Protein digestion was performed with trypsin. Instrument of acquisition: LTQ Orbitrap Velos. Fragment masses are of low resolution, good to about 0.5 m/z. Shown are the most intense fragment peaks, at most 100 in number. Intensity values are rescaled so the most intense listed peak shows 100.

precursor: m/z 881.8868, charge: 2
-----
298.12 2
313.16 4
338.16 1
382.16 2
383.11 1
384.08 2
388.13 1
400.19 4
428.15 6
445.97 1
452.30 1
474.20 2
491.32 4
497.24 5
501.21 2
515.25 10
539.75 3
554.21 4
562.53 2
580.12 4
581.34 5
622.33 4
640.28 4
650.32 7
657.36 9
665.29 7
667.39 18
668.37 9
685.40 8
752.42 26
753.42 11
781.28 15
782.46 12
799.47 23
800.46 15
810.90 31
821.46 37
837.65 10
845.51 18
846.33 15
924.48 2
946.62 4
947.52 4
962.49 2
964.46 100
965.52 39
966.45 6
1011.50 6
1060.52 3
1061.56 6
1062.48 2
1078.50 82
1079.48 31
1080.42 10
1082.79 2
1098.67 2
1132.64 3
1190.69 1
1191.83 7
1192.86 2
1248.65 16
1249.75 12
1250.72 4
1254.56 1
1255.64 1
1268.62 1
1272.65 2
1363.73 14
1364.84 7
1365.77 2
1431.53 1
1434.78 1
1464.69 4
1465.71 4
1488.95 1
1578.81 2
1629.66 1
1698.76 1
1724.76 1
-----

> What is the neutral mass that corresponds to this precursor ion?
Mass (neutral) 1761.759 Da, computed as (m/z − 1.00728) × 2.

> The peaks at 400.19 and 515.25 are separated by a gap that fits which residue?
Observed difference: 115.06. Matching residue: aspartate (D). Residue mass: 115.03.

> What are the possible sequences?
{"SPNTDGINPDSC[Propionamide]TNTR": 0.90}

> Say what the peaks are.
b4-H2O = 382.16, b4 = 400.19, y4 = 491.32, b5-H2O = 497.24, b5 = 515.25, y9^2 = 539.75, b6-H2O = 554.21, a7 = 657.36, y5 = 665.29, b7-H2O = 667.39, b7 = 685.40, y6 = 752.42, y6 iso1 = 753.42, b8 = 799.47, b8 iso1 = 800.46, y8-H2O = 946.62, y8-NH3 = 947.52, y8 = 964.46, y8 iso1 = 965.52, b10 = 1011.50, y9-H2O = 1060.52, y9-NH3 = 1061.56, y9-NH3 iso1 = 1062.48, y9 = 1078.50, y9 iso1 = 1079.48, b11 = 1098.67, y11 = 1248.65, y11 iso1 = 1249.75, b12-H2O = 1254.56, y12 = 1363.73, y12 iso1 = 1364.84, y13 = 1464.69, y13 iso1 = 1465.71

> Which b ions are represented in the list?
b4, b5, b7, b8, b10 and b11.